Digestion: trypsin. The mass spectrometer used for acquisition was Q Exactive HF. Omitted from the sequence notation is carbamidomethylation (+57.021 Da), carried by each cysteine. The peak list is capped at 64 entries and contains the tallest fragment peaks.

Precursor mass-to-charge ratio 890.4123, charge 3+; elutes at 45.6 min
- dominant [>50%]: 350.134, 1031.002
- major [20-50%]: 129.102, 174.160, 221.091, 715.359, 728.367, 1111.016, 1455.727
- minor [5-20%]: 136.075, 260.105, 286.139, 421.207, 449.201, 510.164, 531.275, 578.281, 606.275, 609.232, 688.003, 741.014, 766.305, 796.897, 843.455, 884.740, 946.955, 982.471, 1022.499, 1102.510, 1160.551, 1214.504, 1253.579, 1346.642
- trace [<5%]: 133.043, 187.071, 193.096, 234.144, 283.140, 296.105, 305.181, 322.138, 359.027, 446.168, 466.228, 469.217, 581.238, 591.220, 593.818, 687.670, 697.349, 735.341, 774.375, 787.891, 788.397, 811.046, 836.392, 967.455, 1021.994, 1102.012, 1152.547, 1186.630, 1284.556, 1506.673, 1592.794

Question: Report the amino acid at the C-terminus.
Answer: It is lysine (K).

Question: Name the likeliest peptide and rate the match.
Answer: YGEVCPANWHPGDETIKPSPEASK 99%

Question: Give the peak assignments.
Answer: 129.102 = y1-H2O | 133.043 = C(cam) immonium | 136.075 = Y immonium | 187.071 = int GE | 193.096 = a2 | 221.091 = b2 | 234.144 = y2 | 260.105 = int VC | 283.140 = int PAN | 286.139 = int GEV | 305.181 = y3 | 322.138 = a3 | 350.134 = b3 | 421.207 = a4 | 446.168 = int GEVC | 449.201 = b4 | 469.217 = int PANW | 531.275 = y5 | 581.238 = a5 | 591.220 = b5-H2O | 593.818 = y11^2 | 606.275 = int PANWH | 609.232 = b5 | 697.349 = y7-H2O | 715.359 = y7 | 728.367 = y14^2 | 787.891 = y15-H2O^2 | 788.397 = y15-H2O^2 iso1 | 796.897 = y15^2 | 843.455 = y8 | 884.740 = p-NH3^3 | 946.955 = y17^2 | 982.471 = y18^2 | 1021.994 = y19-H2O^2 | 1022.499 = y19-H2O^2 iso1 | 1031.002 = y19^2 | 1102.012 = y20-H2O^2 | 1102.510 = y20-NH3^2 | 1111.016 = y20^2 | 1160.551 = y21^2 | 1186.630 = y11 | 1214.504 = b10 | 1253.579 = y23^2 | 1455.727 = y14 | 1592.794 = y15

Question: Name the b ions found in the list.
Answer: b2, b3, b4, b5 and b10.

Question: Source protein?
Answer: Peroxiredoxin TSA1-B (TSA1B, P0CU34), residues 165 to 188.

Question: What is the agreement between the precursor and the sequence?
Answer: The calculated value is m/z 890.4149, and the resulting error is -2.9 ppm.